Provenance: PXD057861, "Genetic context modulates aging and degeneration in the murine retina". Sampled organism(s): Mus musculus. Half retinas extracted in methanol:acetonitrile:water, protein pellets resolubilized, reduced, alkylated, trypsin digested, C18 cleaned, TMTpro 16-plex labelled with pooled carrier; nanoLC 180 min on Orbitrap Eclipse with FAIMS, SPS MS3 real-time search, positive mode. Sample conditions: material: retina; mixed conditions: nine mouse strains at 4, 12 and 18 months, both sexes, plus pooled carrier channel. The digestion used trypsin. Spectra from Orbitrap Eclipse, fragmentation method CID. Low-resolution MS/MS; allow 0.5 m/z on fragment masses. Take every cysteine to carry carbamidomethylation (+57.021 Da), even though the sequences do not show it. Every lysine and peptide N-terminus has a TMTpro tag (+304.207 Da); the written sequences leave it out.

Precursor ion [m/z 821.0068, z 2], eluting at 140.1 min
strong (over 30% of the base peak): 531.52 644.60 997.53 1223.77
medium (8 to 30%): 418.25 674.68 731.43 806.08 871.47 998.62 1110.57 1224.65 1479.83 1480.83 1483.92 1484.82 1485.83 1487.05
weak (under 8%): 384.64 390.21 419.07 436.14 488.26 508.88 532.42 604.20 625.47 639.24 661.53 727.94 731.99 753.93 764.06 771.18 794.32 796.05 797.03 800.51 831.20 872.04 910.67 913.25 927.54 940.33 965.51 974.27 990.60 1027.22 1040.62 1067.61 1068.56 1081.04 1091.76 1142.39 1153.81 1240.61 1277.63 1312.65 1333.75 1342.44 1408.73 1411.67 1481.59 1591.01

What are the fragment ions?
390.21	a1
418.25	b1
419.07	b1 isotope
488.26	y4
531.52	b2
532.42	b2 isotope
644.60	b3
927.54	b5
997.53	y8
998.62	y8 isotope
1040.62	b6
1110.57	y9
1153.81	b7
1223.77	y10
1224.65	y10 isotope
1240.61	b8

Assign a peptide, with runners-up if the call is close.
ILIPWLLSPER (0.99)

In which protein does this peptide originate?
Atlastin-1 (Atl1, Q8BH66), residues 299 to 309.

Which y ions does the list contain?
y4, y8, y9 and y10.